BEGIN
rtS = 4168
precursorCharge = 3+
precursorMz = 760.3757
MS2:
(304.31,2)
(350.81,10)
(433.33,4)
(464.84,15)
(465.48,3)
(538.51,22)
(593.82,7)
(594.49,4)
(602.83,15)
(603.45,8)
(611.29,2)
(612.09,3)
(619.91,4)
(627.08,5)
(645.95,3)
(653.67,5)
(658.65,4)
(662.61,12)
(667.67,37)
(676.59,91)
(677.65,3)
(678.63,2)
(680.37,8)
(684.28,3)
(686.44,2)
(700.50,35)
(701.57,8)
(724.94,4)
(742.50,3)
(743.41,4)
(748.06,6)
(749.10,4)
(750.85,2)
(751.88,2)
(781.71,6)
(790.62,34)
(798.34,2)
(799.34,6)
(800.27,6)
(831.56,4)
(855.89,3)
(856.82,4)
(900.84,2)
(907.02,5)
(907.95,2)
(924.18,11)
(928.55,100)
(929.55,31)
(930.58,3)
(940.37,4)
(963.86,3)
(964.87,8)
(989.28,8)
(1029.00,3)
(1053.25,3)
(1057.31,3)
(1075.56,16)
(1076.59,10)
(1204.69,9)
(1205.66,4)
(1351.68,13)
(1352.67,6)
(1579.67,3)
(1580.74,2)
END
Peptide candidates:
1. LRGEVESFASQFPMPGLEER (prob. 99%)
Mods: none; Elemental formula: C100H155N27O32S; Monoisotopic mass: 2278.1052 Da; Error: +0.0 ppm; Intensity explained: 70%; Backbone bonds with an ion: 10 of 19; Precursor neutral mass: 2278.105 Da; Residues whose order the peaks leave open: L1-E6, S7-A9, S10-Q11, G16-L17
Annotation:
mz,ion
304.31,y2
433.33,y3
603.45,y5
700.50,y6
350.81,y6^2+
831.56,y7
928.55,y8
464.84,y8^2+
1075.56,y9
645.95,y11^2+
798.34,y14^2+
684.28,b6
1204.69,b11
1351.68,b12
676.59,b12^2+
724.94,b13^2+
1579.67,b14
790.62,b14^2+
924.18,b17^2+
1053.25,b19^2+
667.67,b12-H2O^2+
701.57,y6 M+1
929.55,y8 M+1
1205.66,b11 M+1
1352.67,b12 M+1
1580.74,b14 M+1

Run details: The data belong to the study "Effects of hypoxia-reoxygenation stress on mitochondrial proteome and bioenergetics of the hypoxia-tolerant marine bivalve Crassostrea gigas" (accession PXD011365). Source species: Magallana gigas. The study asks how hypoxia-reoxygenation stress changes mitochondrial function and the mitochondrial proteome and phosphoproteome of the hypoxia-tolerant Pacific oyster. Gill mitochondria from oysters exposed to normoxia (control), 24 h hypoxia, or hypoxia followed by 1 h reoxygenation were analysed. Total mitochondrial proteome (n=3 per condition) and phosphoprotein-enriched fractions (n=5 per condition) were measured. Sample details: material: gill mitochondria. Digestion was done with trypsin. Which fragmentation method? CID. Fragment masses are of low resolution, good to about 0.5 m/z.